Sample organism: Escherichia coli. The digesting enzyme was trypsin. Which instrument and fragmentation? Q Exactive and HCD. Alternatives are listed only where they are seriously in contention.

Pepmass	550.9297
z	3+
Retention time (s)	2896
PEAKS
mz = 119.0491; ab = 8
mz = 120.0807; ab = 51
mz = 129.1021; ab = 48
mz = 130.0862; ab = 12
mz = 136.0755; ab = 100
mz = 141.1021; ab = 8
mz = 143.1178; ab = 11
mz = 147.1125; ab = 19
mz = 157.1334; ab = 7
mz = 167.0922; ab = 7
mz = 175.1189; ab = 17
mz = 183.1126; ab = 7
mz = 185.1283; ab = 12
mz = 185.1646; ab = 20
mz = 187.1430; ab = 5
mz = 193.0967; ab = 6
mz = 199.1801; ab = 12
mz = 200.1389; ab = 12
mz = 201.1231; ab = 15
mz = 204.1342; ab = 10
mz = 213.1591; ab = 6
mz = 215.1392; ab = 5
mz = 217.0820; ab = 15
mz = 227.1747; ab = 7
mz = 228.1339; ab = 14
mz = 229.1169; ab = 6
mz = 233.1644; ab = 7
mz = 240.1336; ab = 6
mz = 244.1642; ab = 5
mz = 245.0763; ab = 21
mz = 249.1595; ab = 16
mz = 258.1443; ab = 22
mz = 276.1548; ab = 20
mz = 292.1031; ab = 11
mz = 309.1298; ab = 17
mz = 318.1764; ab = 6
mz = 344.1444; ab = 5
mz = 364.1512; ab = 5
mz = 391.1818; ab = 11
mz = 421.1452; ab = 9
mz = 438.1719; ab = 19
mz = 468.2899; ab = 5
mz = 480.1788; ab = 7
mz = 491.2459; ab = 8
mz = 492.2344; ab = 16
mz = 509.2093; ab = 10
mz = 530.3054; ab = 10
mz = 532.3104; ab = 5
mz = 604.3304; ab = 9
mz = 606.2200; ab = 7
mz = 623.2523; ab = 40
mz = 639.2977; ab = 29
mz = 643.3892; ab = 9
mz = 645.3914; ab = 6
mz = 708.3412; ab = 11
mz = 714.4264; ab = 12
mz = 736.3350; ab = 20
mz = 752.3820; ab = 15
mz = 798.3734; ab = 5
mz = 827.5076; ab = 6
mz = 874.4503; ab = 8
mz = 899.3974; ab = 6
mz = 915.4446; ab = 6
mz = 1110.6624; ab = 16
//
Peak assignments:
| m/z | ion |
|---|---|
| 147.1125 | y1 +K |
| 276.1548 | y2 +E |
| 391.1818 | y3 +D |
| 492.2344 | y4 +T |
| 639.2977 | y5 +F |
| 752.3820 | y6 +L |
| 915.4446 | y7 +Y |
| 309.1298 | b2 +(+57.02)-NH |
| 438.1719 | b3 +E |
| 509.2093 | b4 +A |
| 623.2523 | b6 +GG |
| 736.3350 | b7 +I |
| 899.3974 | b8 +Y |
| 129.1021 | y1-H2O |
| 130.0862 | y1-NH3 |
| 258.1443 | y2-H2O |
| 292.1031 | b2-NH3 |
| 421.1452 | b3-NH3 |
| 606.2200 | b6-NH3 |
| 708.3412 | a7 |
| 217.0820 | int(TD) |
| 228.1339 | int(GGI) |
| 245.0763 | int(DE) |
| 364.1512 | int(FTD) |
| 120.0807 | imm(F) |
| 136.0755 | imm(Y) |
Plausible peptides: {"(+57.02)-NHEAGGIYLFTDEK": "weak", "NH(+57.02)EAGGIYLFTDEK": "very weak"}
Neutral mass: 1649.767 Da